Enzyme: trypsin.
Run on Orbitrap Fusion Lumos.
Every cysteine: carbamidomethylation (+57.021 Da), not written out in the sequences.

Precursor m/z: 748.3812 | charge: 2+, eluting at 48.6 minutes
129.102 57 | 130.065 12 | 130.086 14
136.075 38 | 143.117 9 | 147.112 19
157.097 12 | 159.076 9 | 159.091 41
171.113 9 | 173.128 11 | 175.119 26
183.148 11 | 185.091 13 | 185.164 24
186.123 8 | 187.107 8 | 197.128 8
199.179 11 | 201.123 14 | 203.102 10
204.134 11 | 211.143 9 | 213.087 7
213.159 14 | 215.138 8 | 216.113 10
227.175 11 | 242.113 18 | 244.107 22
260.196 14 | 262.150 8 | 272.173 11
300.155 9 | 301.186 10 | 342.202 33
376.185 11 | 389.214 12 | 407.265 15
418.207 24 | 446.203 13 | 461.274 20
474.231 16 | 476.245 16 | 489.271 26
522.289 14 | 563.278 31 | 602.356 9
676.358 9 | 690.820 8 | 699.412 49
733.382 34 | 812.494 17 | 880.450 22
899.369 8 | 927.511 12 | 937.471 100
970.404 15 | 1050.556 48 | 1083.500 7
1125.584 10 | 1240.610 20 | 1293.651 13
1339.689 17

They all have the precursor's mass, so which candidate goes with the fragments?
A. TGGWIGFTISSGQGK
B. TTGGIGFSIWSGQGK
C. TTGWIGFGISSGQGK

Best fit: C

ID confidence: confident
Peak identities:
* 147.112 = y1
* 204.134 = y2
* 389.214 = y4
* 476.245 = y5
* 563.278 = y6
* 676.358 = y7
* 733.382 = y8
* 880.450 = y9
* 937.471 = y10
* 1050.556 = y11
* 1293.651 = y13
* 203.102 = b2
* 446.203 = b4
* 129.102 = y1-H2O
* 130.086 = y1-NH3
* 186.123 = y2-H2O
* 187.107 = y2-NH3
* 185.091 = b2-H2O
* 242.113 = b3-H2O
* 418.207 = a4
* 159.091 = imm. W